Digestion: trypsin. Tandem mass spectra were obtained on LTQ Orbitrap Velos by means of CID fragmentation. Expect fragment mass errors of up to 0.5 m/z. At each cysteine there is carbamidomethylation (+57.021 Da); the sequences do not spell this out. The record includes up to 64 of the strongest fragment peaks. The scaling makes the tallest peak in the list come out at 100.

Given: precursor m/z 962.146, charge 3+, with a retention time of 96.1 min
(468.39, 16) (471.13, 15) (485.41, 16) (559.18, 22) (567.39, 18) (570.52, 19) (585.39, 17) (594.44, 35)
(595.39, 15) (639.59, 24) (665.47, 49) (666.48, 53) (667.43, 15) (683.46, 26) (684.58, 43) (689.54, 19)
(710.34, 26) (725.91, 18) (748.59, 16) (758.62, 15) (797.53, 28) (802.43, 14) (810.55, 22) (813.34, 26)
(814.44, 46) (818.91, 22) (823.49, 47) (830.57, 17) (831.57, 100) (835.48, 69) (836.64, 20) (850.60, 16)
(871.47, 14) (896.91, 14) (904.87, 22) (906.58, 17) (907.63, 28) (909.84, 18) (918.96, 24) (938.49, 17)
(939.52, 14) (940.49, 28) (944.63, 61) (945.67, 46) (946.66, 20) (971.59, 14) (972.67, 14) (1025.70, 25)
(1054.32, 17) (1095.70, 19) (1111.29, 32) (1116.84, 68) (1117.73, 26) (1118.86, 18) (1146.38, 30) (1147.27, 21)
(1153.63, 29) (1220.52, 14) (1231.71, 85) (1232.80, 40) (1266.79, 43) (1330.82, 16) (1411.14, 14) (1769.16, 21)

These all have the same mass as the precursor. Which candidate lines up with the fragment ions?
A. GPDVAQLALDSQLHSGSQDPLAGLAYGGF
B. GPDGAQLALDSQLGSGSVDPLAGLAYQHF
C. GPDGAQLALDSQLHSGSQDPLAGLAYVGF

Option B. Counting the matched b and y ions gives 2 for A, 17 for B and 11 for C.

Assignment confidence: 99%
Assignments:
* 1231.71 = y11
* 835.48 = y7
* 1116.84 = y10
* 665.47 = y5
* 823.49 = b9
* 1266.79 = b13
* 1232.80 = y11 M+1
* 594.44 = y4
* 1146.38 = b25++
* 1153.63 = b12
* 710.34 = b8
* 1117.73 = y10 M+1
* 1025.70 = b11 or b22++
* 639.59 = b7
* 559.18 = y10++
* 836.64 = y7 M+1
* 1054.32 = b23++
* 906.58 = y8
* 938.49 = b10
* 1330.82 = y12
* 595.39 = y4 M+1